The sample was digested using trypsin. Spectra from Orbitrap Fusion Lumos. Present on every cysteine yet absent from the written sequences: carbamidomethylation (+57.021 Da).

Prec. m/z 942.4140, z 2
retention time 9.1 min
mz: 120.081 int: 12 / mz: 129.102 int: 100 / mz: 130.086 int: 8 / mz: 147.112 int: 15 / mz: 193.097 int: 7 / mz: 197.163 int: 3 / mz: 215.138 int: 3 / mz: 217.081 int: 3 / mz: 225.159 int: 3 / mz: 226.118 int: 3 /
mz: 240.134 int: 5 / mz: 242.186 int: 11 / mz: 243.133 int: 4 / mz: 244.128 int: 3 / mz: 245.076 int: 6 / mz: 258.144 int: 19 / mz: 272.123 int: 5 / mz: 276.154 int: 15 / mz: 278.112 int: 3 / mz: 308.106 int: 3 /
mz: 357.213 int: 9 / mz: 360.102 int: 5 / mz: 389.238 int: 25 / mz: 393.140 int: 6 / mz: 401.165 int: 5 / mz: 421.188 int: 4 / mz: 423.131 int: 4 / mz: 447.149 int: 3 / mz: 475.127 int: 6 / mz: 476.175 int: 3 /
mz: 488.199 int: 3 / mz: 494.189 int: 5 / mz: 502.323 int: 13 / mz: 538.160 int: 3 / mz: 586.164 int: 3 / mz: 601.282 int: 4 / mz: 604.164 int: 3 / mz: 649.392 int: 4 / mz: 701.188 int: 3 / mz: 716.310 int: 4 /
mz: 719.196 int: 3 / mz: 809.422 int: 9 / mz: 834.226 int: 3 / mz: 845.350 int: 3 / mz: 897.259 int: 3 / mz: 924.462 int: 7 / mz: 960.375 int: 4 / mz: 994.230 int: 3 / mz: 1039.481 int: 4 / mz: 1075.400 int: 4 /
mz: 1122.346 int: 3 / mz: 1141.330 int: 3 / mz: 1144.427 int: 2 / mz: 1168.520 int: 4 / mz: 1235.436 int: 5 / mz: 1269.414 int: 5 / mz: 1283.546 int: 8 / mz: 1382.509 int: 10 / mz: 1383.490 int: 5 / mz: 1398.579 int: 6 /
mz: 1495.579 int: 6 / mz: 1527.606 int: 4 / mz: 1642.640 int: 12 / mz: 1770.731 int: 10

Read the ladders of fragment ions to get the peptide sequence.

At charge 2+, a precursor m/z of 942.4140 gives a neutral mass of 1882.813 Da.

From a start of water plus a proton (19.018), the y ions read from the C-terminal end:
y1 147.112: +128.094 = K
y2 276.154: +129.042 = E
y3 389.238: +113.084 = L/I
y4 502.323: +113.085 = L/I
y5 649.392: +147.069 = F
y6 809.422: +160.030 = C(+57.02)
y8 1039.481: +230.059 = maybe D + D
y9 1168.520: +129.039 = E
y10 1283.546: +115.026 = D
y11 1398.579: +115.033 = D
y12 1527.606: +129.027 = E
y13 1642.640: +115.034 = D
y14 1770.731: +128.091 = K
From the last y ion to the intact peptide (MH+): 113.09 = L/I

b series, reading in from the N-terminus, initial value a proton (1.007):
b2 242.186: +241.179 = tentatively K + L/I, order unknown
b3 357.213: +115.027 = D
b5 601.282: +244.069 = tentatively D + E, or M(+15.99) + P, order unknown
b6 716.310: +115.028 = D
b7 845.350: +129.040 = E
b8 960.375: +115.025 = D
b9 1075.400: +115.025 = D
b10 1235.436: +160.036 = C(+57.02)
b11 1382.509: +147.073 = F
b12 1495.579: +113.070 = L/I
Final b -> MH+ less water: 370.23 = a stretch that the mass alone does not identify

The match is the peptide LKDEDDEDDCFILEK. Its calculated mass is 1882.814 Da. The steps do not tell L from I, so the letters chosen there are not shown by the ladders.

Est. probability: 99%
Annotation: 129.102 is y1-H2O; 389.238 is y3; 258.144 is y2-H2O; 276.154 is y2; 147.112 is y1; 502.323 is y4; 1642.640 is y13; 120.081 is imm. F; 242.186 is b2; 1382.509 is b11; 1770.731 is y14; 809.422 is y6; 357.213 is b3; 1283.546 is y10; 130.086 is y1-NH3; 245.076 is int DE; 1495.579 is b12; 475.127 is int DEDD; 1398.579 is y11; 1235.436 is b10; 360.102 is int DED; 1075.400 is b9; 649.392 is y5; 421.188 is int CFI; 601.282 is b5; 1039.481 is y8; 1168.520 is y9; 423.131 is int DCF; 243.133 is int LE; 1527.606 is y12; 960.375 is b8; 716.310 is b6; 538.160 is int DDCF; 308.106 is int CF; 488.199 is int KDED; 215.138 is int LE-CO; 225.159 is b2-NH3; 217.081 is int DE-CO; 845.350 is b7; 244.128 is int KD